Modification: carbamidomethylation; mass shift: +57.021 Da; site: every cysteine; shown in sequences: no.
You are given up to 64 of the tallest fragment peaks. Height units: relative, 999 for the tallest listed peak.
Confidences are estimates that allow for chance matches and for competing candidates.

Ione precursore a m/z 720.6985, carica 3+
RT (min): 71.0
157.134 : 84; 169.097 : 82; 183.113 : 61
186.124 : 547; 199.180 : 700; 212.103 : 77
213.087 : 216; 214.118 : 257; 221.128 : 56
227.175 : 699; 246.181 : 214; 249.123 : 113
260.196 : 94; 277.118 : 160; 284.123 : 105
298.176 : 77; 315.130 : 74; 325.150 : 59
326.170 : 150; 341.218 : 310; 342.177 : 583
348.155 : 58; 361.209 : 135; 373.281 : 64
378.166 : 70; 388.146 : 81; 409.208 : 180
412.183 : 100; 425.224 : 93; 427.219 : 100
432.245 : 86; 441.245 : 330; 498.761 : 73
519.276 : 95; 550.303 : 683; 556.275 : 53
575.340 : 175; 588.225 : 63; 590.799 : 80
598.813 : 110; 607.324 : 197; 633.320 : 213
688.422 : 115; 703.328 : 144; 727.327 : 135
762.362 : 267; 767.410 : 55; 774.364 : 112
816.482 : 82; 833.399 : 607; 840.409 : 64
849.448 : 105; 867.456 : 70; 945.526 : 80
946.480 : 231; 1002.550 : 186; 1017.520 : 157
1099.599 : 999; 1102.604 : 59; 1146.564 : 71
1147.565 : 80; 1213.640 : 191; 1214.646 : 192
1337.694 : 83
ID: NVQVPDITFEAIAENSADVK
How sure: 99%
Modifications: none
Chemical formula: C94H150N24O34
Calculated mass: 2159.0746 Da
Precursor error: -0.4 ppm
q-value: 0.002
Fragment assignments:
186.12	a2+
214.12	b2+
246.18	y2+
315.13	int AEN
325.15	b3-NH3+
326.17	int PDI
342.18	b3+
348.16	int FEA
361.21	y3+
378.17	int TFE
388.15	int NSAD
427.22	int PDIT
432.25	y4+
441.25	b4+
519.28	y5+
633.32	y6+
703.33	int PDITFE
762.36	y7+
833.40	y8+
849.45	b8-H2O+
867.46	b8+
946.48	y9+
1017.52	y10+
1146.56	y11+
1147.57	y11+ 13C

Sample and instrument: The digestion used trypsin. The data come from Q Exactive HF.